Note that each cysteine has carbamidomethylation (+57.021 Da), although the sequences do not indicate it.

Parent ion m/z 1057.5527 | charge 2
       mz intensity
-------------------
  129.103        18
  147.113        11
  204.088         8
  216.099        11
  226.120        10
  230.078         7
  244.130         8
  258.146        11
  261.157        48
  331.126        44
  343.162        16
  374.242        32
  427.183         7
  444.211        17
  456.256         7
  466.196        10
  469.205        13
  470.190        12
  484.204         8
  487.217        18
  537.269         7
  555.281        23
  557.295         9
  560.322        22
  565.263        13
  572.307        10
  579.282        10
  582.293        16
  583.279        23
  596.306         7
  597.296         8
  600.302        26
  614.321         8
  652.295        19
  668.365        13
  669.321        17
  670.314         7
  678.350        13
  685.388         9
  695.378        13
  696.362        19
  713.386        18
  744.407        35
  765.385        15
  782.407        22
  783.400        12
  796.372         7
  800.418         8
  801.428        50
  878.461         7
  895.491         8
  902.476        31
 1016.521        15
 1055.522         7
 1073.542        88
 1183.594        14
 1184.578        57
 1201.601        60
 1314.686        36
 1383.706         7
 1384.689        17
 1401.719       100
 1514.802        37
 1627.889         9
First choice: GVTNDLLSIQGNTGPSWINK 0.99
Molecular formula: C92H148N26O31
Theoretical neutral mass: 2113.0804 Da
Share of listed intensity explained: 81%
Cleavages seen: 15 of 19
Protein: Protein O-glucosyltransferase 3 (POGLUT3, Q7Z4H8)
Location: 288-307
Species: Homo sapiens
Peak identities: [(1401.72, "y13"), (1073.54, "y10"), (1201.60, "y11"), (1184.58, "y11-NH3"), (801.43, "y7"), (261.16, "y2"), (331.13, "int(TND)"), (1514.80, "y14"), (1314.69, "y12"), (744.41, "y6"), (374.24, "y3"), (902.48, "y8"), (600.30, "b6"), (583.28, "b6-NH3"), (782.41, "b8-H2O"), (560.32, "y4"), (696.36, "b7-NH3"), (487.22, "b5"), (713.39, "b7"), (129.10, "a2"), (1384.69, "y13-NH3"), (444.21, "int(TNDL)"), (582.29, "b6-H2O"), (343.16, "int(NDL)"), (1016.52, "y9"), (1183.59, "y11-H2O"), (695.38, "b7-H2O"), (469.21, "b5-H2O"), (470.19, "b5-NH3"), (216.10, "int(TN)"), (147.11, "y1"), (258.15, "b3"), (572.31, "a6"), (1627.89, "y15"), (685.39, "a7"), (244.13, "y2-NH3"), (895.49, "b9-H2O"), (800.42, "b8"), (230.08, "int(ND)"), (1383.71, "y13-H2O"), (1055.52, "y10-H2O")]

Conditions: Species of origin: Homo sapiens. Enzymatic digestion was performed using trypsin. The data were collected using HCD fragmentation.